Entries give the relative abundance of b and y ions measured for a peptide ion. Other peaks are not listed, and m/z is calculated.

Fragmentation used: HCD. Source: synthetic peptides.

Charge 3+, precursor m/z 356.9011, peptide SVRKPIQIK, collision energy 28
1) 147.113 <524> y1
2) 187.108 <216> b2
3) 236.156 <42> b4 2+
4) 260.197 <240> y2
5) 284.682 <233> b5 2+
6) 299.700 <438> y5 2+
7) 341.224 <116> b6 2+
8) 343.209 <196> b3
9) 363.747 <38> y6 2+
10) 388.255 <250> y3
11) 405.253 <255> b7 2+
12) 441.798 <387> y7 2+
13) 461.795 <120> b8 2+
14) 471.304 <1000> b4
15) 491.332 <157> y8 2+
16) 501.340 <386> y4
17) 598.392 <320> y5
18) 681.441 <153> b6
19) 809.499 <155> b7

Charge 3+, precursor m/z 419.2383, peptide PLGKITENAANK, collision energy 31
1) 131.081 <78> y2 2+
2) 147.113 <496> y1
3) 211.144 <325> b2
4) 261.156 <501> y2
5) 305.700 <99> b6 2+
6) 332.193 <355> y3
7) 370.221 <164> b7 2+
8) 396.261 <216> b4
9) 403.230 <403> y4
10) 462.761 <185> b9 2+
11) 494.775 <248> y9 2+
12) 498.280 <119> b10 2+
13) 517.273 <493> y5
14) 523.285 <942> y10 2+
15) 555.301 <159> b11 2+
16) 579.828 <842> y11 2+
17) 646.315 <428> y6
18) 739.435 <179> b7
19) 747.363 <1000> y7
20) 860.447 <861> y8

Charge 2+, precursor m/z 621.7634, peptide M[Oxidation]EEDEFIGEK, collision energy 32
1) 147.113 <290> y1
2) 276.155 <94> y2
3) 277.085 <267> b2
4) 333.177 <1000> y3
5) 406.128 <150> b3
6) 446.261 <374> y4
7) 593.329 <308> y5
8) 650.197 <61> b5
9) 722.372 <198> y6
10) 797.266 <31> b6
11) 837.399 <412> y7
12) 910.350 <3> b7
13) 966.441 <456> y8
14) 1095.484 <145> y9

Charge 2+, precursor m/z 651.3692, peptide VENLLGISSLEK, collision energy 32
1) 147.113 <48> y1
2) 229.118 <442> b2
3) 276.155 <92> y2
4) 343.161 <701> b3
5) 389.239 <68> y3
6) 423.750 <6> y8 2+
7) 456.245 <175> b4
8) 476.271 <122> y4
9) 480.292 <4> y9 2+
10) 563.304 <309> y5
11) 569.329 <39> b5
12) 626.351 <14> b6
13) 676.388 <109> y6
14) 733.409 <1000> y7
15) 739.435 <6> b7
16) 846.493 <606> y8
17) 959.577 <113> y9
18) 1073.620 <236> y10
19) 1202.663 <38> y11

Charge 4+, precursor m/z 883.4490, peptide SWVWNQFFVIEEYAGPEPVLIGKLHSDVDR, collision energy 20
1) 175.119 <15> y1
2) 274.119 <312> b2
3) 373.187 <168> b3
4) 558.977 <53> y15 3+
5) 577.984 <75> y16 3+
6) 601.664 <60> y17 3+
7) 656.018 <59> y18 3+
8) 724.915 <70> y13 2+
9) 742.046 <34> y20 3+
10) 779.741 <69> y21 3+
11) 789.436 <41> y14 2+
12) 801.368 <44> b6
13) 812.764 <69> y22 3+
14) 837.962 <498> y15 2+
15) 861.787 <38> y23 3+
16) 866.473 <1000> y16 2+
17) 901.992 <543> y17 2+
18) 983.523 <262> y18 2+
19) 991.510 <83> y26 3+
20) 1026.533 <41> y9
21) 1048.045 <162> y19 2+
22) 1053.536 <171> y27 3+
23) 1086.559 <106> y28 3+
24) 1112.566 <145> y20 2+
25) 1169.108 <86> y21 2+
26) 1194.573 <139> b9
27) 1218.642 <49> y22 2+
28) 1565.742 <52> b12

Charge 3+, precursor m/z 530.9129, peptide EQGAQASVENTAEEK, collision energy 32
1) 147.113 <321> y1
2) 258.108 <291> b2
3) 276.155 <680> y2
4) 405.198 <383> y3
5) 476.235 <347> y4
6) 514.226 <484> b5
7) 585.263 <1000> b6
8) 672.295 <480> b7
9) 691.326 <421> y6
10) 771.363 <114> b8
11) 820.368 <637> y7
12) 919.437 <238> y8

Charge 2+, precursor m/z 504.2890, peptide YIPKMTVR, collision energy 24
1) 175.119 <35> y1
2) 277.155 <123> b2
3) 317.689 <11> y5 2+
4) 366.215 <1000> y6 2+
5) 375.235 <6> y3
6) 422.757 <28> y7 2+
7) 506.276 <66> y4
8) 634.370 <22> y5
9) 731.423 <569> y6

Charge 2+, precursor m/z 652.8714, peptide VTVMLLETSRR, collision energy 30
1) 175.119 <1000> y1
2) 201.123 <529> b2
3) 300.192 <296> b3
4) 331.220 <52> y2
5) 418.252 <47> y3
6) 431.232 <249> b4
7) 437.759 <153> y7 2+
8) 503.279 <275> y8 2+
9) 519.300 <404> y4
10) 544.316 <187> b5
11) 552.813 <746> y9 2+
12) 603.337 <573> y10 2+
13) 648.342 <358> y5
14) 657.400 <61> b6
15) 761.426 <383> y6
16) 874.510 <292> y7
17) 1005.551 <298> y8
18) 1104.619 <135> y9
19) 1130.624 <505> b10

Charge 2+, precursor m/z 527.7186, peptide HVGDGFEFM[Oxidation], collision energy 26
1) 166.053 <1000> y1
2) 237.135 <50> b2
3) 294.156 <5> b3
4) 307.140 <4> b6 2+
5) 313.122 <391> y2
6) 371.661 <17> b7 2+
7) 409.183 <25> b4
8) 442.164 <13> y3
9) 445.196 <8> b8 2+
10) 466.204 <26> b5
11) 613.273 <136> b6
12) 742.315 <478> b7
13) 818.303 <4> y7
14) 889.384 <299> b8

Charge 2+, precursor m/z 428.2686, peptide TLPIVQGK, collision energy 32
1) 147.113 <263> y1
2) 204.134 <147> y2
3) 215.139 <275> b2
4) 321.203 <1000> y6 2+
5) 332.193 <244> y3
6) 431.261 <752> y4
7) 544.345 <303> y5
8) 641.398 <854> y6